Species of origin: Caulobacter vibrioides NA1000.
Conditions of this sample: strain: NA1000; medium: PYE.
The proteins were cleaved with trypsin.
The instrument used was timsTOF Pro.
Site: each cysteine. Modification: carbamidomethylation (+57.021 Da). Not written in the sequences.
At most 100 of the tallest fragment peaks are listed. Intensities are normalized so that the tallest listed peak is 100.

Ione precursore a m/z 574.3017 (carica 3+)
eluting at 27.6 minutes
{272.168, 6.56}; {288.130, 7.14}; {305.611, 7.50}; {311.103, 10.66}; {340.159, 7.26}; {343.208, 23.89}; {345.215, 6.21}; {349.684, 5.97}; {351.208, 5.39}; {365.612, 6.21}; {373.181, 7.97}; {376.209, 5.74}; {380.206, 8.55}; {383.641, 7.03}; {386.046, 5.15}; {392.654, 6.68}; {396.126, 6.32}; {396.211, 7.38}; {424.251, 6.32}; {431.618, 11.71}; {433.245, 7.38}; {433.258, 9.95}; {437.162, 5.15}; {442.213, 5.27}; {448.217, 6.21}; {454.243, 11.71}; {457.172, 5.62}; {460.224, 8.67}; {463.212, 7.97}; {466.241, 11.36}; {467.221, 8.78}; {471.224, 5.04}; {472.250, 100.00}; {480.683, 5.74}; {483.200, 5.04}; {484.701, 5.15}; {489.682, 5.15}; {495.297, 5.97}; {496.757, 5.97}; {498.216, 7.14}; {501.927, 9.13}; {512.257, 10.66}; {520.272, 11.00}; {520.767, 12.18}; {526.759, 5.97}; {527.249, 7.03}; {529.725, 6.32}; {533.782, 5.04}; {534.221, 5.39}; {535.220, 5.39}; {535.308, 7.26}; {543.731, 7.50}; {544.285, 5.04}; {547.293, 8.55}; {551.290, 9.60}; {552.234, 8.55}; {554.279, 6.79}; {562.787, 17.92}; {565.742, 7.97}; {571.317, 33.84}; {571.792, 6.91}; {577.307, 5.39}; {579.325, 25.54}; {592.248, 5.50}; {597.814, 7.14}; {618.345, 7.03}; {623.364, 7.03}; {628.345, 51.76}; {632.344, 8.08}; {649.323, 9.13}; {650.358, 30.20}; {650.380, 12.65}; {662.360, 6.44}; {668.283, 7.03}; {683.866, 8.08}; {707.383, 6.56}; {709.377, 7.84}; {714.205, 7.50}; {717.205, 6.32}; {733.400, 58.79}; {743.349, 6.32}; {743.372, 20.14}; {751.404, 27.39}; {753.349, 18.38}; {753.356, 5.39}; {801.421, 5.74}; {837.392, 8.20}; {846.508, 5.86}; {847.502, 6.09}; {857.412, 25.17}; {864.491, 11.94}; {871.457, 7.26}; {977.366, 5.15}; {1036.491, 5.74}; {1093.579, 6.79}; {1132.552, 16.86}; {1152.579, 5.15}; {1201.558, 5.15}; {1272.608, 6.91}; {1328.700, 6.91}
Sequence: TVHGALATLNDGVEAPR
Reliability: very strong, 99%
Mass error: -4.1 ppm | Explained intensity: 48% | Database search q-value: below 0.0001 | Source protein: ROS/MUCR transcriptional regulator (CCNA_01418, A0A0H3C7B0) | Protein positions: 47-63 | Organism: Caulobacter vibrioides
Fragment assignments:
272.17: y2
343.21: y3
472.25: y4
571.32: y5
628.35: y6
743.37: y7
857.41: y8
571.79: y11++
466.24: b5
579.33: b6
650.36: b7
751.40: b8
376.21: b8++
864.49: b9
1093.58: b11
547.29: b11++
454.24: y4-H2O
562.79: y11-H2O++
801.42: y16-H2O++
632.34: b7-H2O
733.40: b8-H2O
1132.55: b12-H2O